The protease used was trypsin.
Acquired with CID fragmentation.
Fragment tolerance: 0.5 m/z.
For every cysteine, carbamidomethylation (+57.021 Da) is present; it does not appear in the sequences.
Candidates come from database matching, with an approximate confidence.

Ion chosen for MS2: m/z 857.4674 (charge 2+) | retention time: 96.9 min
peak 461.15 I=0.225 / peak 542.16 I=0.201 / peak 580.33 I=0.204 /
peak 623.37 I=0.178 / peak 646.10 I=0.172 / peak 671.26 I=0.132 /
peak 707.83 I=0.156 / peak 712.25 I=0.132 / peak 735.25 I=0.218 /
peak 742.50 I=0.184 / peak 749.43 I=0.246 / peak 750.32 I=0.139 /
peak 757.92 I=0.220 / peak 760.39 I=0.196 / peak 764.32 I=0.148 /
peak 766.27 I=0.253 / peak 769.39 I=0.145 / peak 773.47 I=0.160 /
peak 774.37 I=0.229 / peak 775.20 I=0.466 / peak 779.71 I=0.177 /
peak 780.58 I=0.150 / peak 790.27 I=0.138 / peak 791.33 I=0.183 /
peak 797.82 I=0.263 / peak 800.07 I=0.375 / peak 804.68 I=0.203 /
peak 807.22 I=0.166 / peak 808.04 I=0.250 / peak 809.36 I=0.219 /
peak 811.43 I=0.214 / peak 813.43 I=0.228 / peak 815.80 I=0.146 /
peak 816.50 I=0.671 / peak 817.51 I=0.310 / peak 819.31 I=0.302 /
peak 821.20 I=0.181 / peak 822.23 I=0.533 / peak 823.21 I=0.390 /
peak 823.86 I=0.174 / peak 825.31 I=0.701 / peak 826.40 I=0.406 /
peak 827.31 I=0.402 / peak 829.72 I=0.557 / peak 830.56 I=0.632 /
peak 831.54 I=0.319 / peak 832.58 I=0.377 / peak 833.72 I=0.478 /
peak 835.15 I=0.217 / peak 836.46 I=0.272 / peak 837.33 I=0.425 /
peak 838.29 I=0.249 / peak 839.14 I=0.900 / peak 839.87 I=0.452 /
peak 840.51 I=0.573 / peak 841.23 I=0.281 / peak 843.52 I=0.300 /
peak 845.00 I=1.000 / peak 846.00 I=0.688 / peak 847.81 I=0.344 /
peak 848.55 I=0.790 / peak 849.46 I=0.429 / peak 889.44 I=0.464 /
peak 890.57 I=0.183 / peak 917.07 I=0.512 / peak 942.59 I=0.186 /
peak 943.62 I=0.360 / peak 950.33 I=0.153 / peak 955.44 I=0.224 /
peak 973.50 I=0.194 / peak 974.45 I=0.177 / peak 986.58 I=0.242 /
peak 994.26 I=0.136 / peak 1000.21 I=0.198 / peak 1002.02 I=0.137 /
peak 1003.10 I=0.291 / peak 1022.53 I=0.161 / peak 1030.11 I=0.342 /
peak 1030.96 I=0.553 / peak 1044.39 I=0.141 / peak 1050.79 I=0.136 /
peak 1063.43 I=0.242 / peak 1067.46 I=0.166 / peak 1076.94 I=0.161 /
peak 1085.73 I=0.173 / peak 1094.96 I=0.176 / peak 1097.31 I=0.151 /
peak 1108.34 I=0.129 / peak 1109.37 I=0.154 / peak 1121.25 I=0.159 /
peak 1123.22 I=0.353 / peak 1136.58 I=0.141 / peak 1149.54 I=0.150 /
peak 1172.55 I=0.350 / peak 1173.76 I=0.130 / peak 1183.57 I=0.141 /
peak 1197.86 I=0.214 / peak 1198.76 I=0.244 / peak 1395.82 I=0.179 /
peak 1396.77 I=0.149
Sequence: N[Deamidated]AIELGLLDTLVAADGK (50%)
Observed mass: 1712.920 Da
Assigned peaks: y5 at 461.15, y8 at 774.37, y9 at 889.44, y12 at 1172.55, y16(2+) at 800.07, b5 at 542.16, b7 at 712.25, b8 at 825.31, b14 at 1395.82, b11-18 at 1136.58, precursor-18(2+) at 848.55, b8 iso1 at 826.40, y9 iso1 at 890.57, b14 iso1 at 1396.77